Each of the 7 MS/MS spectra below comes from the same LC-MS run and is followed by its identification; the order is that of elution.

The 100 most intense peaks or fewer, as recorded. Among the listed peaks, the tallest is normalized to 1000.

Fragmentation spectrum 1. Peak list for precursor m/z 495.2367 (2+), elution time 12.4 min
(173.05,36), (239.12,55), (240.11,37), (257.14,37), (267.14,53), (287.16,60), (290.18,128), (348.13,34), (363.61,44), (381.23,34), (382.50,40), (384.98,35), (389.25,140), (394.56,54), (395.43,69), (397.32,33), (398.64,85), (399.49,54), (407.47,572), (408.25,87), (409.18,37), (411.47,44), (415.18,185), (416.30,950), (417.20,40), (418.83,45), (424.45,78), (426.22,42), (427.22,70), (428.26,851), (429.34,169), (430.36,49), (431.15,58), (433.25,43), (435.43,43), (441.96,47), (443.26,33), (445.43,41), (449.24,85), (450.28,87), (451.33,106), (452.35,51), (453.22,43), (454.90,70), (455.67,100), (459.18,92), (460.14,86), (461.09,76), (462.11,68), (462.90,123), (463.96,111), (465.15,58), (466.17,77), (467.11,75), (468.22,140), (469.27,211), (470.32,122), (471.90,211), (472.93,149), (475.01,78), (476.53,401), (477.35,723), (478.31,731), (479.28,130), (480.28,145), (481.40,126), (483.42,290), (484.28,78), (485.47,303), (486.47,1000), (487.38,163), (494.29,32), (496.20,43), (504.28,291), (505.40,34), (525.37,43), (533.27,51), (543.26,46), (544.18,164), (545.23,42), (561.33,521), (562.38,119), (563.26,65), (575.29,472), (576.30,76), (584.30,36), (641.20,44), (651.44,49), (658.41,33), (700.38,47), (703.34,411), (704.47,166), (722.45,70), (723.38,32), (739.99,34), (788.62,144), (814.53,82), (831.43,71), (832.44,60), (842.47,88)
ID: SAQQADVDR - very strong, 99%
Matched intensity: 31%
Peak assignments: 287.16 -> b3, 290.18 -> y2, 389.25 -> y3, 415.18 -> b4, 416.30 -> y7++, 468.22 -> b5-H2O, 469.27 -> b5-NH3, 486.47 -> precursor-H2O++, 504.28 -> y4, 505.40 -> y4 M+1, 575.29 -> y5, 576.30 -> y5 M+1, 584.30 -> b6-NH3, 700.38 -> b7, 703.34 -> y6, 704.47 -> y6 M+1, 831.43 -> y7

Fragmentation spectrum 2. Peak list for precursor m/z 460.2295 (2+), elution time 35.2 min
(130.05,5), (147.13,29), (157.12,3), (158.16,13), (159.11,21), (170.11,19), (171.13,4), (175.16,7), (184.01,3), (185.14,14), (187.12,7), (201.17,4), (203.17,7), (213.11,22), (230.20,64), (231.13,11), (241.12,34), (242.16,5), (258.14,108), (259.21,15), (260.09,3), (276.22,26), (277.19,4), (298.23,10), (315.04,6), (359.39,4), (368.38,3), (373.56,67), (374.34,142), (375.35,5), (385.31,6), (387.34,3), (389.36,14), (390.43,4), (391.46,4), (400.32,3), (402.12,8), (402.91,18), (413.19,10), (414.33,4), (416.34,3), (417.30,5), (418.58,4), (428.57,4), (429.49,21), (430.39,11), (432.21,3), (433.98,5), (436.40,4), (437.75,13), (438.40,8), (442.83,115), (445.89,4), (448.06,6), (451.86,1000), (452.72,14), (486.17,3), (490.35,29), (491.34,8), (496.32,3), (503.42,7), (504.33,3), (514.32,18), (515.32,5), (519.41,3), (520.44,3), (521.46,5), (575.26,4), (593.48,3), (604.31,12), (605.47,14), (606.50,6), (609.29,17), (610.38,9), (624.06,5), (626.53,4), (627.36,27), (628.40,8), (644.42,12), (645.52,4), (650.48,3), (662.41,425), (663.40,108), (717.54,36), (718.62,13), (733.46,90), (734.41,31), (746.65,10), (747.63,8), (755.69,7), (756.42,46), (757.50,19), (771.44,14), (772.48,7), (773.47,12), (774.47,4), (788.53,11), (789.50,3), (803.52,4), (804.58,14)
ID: WAGDTLEK - very strong, 99%
Matched intensity: 35%
Peak assignments: 147.13 -> y1, 230.20 -> a2, 241.12 -> b2-NH3, 258.14 -> b2, 276.22 -> y2, 490.35 -> y4, 491.34 -> y4 M+1, 627.36 -> b6-NH3, 628.40 -> b6-NH3 M+1, 662.41 -> y6, 663.40 -> y6 M+1, 733.46 -> y7, 734.41 -> y7 M+1, 756.42 -> b7-NH3, 757.50 -> b7-NH3 M+1

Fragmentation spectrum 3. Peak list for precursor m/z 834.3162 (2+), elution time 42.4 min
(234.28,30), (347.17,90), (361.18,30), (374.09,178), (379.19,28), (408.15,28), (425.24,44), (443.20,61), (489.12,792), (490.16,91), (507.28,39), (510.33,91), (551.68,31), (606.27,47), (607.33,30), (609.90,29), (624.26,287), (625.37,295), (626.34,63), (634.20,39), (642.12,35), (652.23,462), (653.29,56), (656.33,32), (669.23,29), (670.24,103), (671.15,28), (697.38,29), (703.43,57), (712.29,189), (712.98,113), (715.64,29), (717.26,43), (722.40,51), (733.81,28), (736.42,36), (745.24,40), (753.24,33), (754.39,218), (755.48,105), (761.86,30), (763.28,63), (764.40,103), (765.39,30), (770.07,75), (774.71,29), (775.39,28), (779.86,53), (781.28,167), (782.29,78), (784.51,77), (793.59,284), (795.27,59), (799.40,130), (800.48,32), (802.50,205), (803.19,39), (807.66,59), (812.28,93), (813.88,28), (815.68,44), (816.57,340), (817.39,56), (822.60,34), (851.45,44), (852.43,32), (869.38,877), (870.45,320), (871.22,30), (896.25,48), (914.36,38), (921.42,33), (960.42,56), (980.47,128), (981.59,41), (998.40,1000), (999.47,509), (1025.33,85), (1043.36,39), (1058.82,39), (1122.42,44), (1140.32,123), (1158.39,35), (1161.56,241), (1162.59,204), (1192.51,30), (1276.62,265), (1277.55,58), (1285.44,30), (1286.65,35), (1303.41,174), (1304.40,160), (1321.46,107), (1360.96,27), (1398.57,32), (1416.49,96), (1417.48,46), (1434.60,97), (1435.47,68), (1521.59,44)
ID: EDM(ox)DYEDEDYISK - very strong, 99%
Matched intensity: 71%
Peak assignments: 234.28 -> y2, 347.17 -> y3, 374.09 -> b3-H2O, 489.12 -> b4-H2O, 490.16 -> b4-H2O M+1, 507.28 -> b4, 510.33 -> y4, 625.37 -> y5, 626.34 -> y5 M+1, 652.23 -> b5-H2O, 653.29 -> b5-H2O M+1, 670.24 -> b5, 671.15 -> b5 M+1, 712.29 -> y11++, 736.42 -> y6-H2O, 754.39 -> y6, 755.48 -> y6 M+1, 781.28 -> b6-H2O, 782.29 -> b6-H2O M+1, 799.40 -> b6, 800.48 -> b6 M+1, 851.45 -> y7-H2O, 869.38 -> y7, 870.45 -> y7 M+1, 896.25 -> b7-H2O, 914.36 -> b7, 980.47 -> y8-H2O, 981.59 -> y8-H2O M+1, 998.40 -> y8, 999.47 -> y8 M+1, 1025.33 -> b8-H2O, 1043.36 -> b8, 1140.32 -> b9-H2O, 1158.39 -> b9, 1161.56 -> y9, 1162.59 -> y9 M+1, 1276.62 -> y10, 1277.55 -> y10 M+1, 1303.41 -> b10-H2O, 1304.40 -> b10-H2O M+1, 1321.46 -> b10, 1416.49 -> b11-H2O, 1417.48 -> b11-H2O M+1, 1434.60 -> b11, 1435.47 -> b11 M+1

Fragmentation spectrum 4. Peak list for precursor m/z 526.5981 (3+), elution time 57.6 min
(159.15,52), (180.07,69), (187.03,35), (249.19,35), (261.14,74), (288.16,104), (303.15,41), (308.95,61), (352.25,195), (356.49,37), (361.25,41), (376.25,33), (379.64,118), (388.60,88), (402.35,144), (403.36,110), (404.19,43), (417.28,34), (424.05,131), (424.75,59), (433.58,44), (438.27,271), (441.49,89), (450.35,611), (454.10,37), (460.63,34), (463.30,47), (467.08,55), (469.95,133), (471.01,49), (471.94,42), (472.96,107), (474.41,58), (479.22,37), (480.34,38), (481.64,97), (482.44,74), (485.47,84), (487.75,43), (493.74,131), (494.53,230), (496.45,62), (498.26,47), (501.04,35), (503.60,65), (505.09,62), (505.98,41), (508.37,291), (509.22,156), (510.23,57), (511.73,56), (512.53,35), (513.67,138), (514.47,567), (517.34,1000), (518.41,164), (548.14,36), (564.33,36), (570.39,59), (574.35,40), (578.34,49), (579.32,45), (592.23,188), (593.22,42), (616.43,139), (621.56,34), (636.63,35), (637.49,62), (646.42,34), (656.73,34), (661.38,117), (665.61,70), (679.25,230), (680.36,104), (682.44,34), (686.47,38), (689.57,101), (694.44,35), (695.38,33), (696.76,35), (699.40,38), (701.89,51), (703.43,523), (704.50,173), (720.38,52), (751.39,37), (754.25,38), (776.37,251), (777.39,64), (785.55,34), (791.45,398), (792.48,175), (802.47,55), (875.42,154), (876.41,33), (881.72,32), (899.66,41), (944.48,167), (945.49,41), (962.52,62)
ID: FTDDISPVSVNDIR - very strong, 99%
Matched intensity: 50%
Peak assignments: 249.19 -> b2, 288.16 -> y2, 352.25 -> y6++, 388.60 -> b7++, 438.27 -> b8++, 441.49 -> y8-H2O++, 450.35 -> y8++, 472.96 -> b9-H2O++, 479.22 -> b4, 481.64 -> b9++, 493.74 -> y9++, 517.34 -> y4, 518.41 -> y4 M+1, 592.23 -> b5, 593.22 -> b5 M+1, 616.43 -> y5, 661.38 -> b6-H2O, 679.25 -> b6, 680.36 -> b6 M+1, 703.43 -> y6, 704.50 -> y6 M+1, 776.37 -> b7, 777.39 -> b7 M+1, 802.47 -> y7, 875.42 -> b8, 876.41 -> b8 M+1, 944.48 -> b9-H2O, 945.49 -> b9-H2O M+1, 962.52 -> b9

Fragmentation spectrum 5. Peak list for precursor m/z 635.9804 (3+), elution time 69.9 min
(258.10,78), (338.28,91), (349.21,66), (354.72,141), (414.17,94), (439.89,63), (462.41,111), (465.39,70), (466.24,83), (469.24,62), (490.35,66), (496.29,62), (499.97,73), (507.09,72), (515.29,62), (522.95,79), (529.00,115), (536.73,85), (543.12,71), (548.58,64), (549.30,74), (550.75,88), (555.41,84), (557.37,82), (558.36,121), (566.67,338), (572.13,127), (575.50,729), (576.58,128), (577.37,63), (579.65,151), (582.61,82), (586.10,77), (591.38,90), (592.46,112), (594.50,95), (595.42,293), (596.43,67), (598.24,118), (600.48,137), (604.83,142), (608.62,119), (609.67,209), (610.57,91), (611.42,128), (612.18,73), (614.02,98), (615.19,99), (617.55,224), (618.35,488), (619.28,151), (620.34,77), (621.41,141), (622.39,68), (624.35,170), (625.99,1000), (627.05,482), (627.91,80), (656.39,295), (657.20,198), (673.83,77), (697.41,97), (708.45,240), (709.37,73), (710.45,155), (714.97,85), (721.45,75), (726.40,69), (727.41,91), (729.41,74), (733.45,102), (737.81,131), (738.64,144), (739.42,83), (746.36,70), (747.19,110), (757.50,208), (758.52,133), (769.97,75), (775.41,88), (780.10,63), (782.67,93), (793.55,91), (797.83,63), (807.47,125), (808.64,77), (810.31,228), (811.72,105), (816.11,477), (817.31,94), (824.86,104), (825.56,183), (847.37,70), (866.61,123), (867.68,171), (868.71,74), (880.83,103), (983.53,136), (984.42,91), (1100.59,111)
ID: AWGVEITPELNSIM(ox)DSK - very strong, 99%
Matched intensity: 29%
Peak assignments: 258.10 -> b2, 349.21 -> y3, 414.17 -> b4, 462.41 -> y8++, 496.29 -> y4, 575.50 -> y10++, 591.38 -> y5-H2O, 625.99 -> y11++, 656.39 -> b6, 747.19 -> y13++, 757.50 -> b7, 758.52 -> b7 M+1, 810.31 -> y7, 816.11 -> y15-H2O++, 880.83 -> b16++, 983.53 -> b9, 984.42 -> b9 M+1

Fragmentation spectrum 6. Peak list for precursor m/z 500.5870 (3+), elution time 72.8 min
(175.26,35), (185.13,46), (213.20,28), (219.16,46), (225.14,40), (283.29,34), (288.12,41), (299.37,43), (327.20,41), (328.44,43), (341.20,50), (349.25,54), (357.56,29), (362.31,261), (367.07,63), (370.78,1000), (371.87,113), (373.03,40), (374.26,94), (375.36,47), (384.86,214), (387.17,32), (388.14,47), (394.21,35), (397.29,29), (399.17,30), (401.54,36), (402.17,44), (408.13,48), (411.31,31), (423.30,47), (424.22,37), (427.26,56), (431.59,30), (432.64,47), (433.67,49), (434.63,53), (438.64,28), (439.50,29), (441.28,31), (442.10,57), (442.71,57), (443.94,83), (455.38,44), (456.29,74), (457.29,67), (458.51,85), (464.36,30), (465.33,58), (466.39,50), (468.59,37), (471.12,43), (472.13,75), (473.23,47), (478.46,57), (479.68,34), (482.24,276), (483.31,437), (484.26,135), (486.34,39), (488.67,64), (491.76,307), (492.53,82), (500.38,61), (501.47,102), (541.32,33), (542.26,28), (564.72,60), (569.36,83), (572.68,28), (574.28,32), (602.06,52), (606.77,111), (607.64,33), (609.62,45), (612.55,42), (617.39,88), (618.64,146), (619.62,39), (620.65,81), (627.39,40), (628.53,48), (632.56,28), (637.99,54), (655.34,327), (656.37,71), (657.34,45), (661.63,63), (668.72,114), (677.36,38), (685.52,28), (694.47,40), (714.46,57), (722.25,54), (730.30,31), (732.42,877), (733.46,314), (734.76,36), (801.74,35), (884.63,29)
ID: FVFM(ox)NIDEDIIK - very strong, 99%
Matched intensity: 23%
Peak assignments: 384.86 -> b6++, 394.21 -> b3, 541.32 -> b4, 617.39 -> y5, 620.65 -> b10++, 655.34 -> b5, 656.37 -> b5 M+1, 732.42 -> y6, 733.46 -> y6 M+1

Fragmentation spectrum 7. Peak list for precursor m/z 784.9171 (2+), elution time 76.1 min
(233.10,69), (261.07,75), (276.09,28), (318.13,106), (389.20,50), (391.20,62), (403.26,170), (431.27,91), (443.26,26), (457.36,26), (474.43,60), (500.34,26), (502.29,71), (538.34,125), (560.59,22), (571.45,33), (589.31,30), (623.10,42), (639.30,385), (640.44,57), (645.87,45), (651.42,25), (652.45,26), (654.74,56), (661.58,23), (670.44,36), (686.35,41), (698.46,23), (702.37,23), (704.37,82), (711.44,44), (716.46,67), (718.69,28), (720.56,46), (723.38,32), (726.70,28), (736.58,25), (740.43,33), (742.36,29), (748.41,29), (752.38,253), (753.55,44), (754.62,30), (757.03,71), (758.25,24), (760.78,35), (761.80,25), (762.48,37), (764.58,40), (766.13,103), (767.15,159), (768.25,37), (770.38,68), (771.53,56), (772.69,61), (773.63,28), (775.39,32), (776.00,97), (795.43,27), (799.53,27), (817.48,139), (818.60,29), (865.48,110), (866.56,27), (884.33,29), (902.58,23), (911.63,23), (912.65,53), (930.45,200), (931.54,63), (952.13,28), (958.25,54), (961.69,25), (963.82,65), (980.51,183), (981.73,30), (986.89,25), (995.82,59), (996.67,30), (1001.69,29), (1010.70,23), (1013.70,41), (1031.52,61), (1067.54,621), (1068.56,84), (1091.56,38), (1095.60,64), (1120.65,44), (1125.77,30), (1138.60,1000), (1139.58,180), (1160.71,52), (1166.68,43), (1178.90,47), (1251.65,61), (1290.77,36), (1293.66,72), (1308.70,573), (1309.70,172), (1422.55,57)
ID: FIGIASDLITFDEK - very strong, 99%
Matched intensity: 68%
Peak assignments: 233.10 -> a2, 261.07 -> b2, 276.09 -> y2, 318.13 -> b3, 391.20 -> y3, 403.26 -> a4, 431.27 -> b4, 502.29 -> b5, 538.34 -> y4, 589.31 -> b6, 639.30 -> y5, 640.44 -> y5 M+1, 686.35 -> b7-H2O, 704.37 -> b7, 752.38 -> y6, 753.55 -> y6 M+1, 776.00 -> precursor-H2O++, 799.53 -> b8-H2O, 817.48 -> b8, 818.60 -> b8 M+1, 865.48 -> y7, 866.56 -> y7 M+1, 902.58 -> a9, 930.45 -> b9, 931.54 -> b9 M+1, 980.51 -> y8, 1031.52 -> b10, 1067.54 -> y9, 1068.56 -> y9 M+1, 1120.65 -> y10-H2O, 1138.60 -> y10, 1139.58 -> y10 M+1, 1160.71 -> b11-H2O, 1251.65 -> y11, 1293.66 -> b12, 1308.70 -> y12, 1309.70 -> y12 M+1

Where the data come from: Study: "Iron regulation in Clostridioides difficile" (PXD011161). Species sampled: Clostridioides difficile 050-P50-2011. Sample details: material: cells (cytoplasmic proteome); genotype: wild type; treatment: high iron; dose: 15 µM iron; time: exponential growth phase; medium: Clostridium difficile minimal medium (CDMM). Digestion protease: trypsin. Instrument = LTQ Orbitrap Elite; fragmentation = CID. The fragment scans are low resolution (about ±0.5 m/z).